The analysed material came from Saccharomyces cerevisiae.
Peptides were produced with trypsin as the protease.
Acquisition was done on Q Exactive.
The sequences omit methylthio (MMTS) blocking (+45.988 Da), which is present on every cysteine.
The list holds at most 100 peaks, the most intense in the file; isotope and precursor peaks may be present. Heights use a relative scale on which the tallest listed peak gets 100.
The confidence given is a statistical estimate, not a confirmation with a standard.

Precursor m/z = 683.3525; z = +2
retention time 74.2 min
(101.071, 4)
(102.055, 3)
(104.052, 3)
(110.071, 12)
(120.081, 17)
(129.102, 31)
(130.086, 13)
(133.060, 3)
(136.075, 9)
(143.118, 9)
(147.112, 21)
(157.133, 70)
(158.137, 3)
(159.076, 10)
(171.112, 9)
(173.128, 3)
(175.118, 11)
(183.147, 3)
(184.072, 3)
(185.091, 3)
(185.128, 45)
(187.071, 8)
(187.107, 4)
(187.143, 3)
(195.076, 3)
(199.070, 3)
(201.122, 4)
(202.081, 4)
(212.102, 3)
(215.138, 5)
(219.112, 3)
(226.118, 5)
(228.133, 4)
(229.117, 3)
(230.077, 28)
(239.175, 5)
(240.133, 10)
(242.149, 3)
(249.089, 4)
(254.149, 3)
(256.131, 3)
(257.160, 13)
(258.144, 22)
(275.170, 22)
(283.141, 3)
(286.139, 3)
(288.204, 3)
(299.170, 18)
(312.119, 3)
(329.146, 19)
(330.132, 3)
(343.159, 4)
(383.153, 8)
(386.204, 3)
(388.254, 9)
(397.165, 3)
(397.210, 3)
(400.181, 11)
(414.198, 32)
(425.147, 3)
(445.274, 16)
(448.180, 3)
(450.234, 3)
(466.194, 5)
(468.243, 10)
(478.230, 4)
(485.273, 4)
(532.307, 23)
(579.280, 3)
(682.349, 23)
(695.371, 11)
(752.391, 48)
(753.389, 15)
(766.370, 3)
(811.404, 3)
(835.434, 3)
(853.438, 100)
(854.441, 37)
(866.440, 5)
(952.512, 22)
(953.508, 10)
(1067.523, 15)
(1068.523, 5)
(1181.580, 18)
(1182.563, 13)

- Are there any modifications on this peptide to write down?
  No, nothing to report.

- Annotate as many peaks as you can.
  147.112	y1
275.170	y2
388.254	y3
445.274	y4
532.307	y5
695.371	y6
752.391	y7
853.438	y8
952.512	y9
1067.523	y10
1181.580	y11
185.128	b2
299.170	b3
414.198	b4
129.102	y1-H2O
130.086	y1-NH3
257.160	y2-H2O
258.144	y2-NH3
835.434	y8-H2O
468.243	y9-NH3^2
397.165	b4-NH3
157.133	a2
386.204	a4
143.118	internal GI-CO
159.076	internal TG
171.112	internal GI
173.128	internal VT-CO
201.122	internal VT
202.081	internal ND-CO
228.133	internal LN
230.077	internal ND
242.149	internal IQ
329.146	internal NDV
343.159	internal LND
101.071	immonium Q
136.075	immonium Y
158.137	a2 M+1
753.389	y7 M+1
854.441	y8 M+1
953.508	y9 M+1
1068.523	y10 M+1

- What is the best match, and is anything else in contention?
  1. ALNDVTGYSGIQK: 99%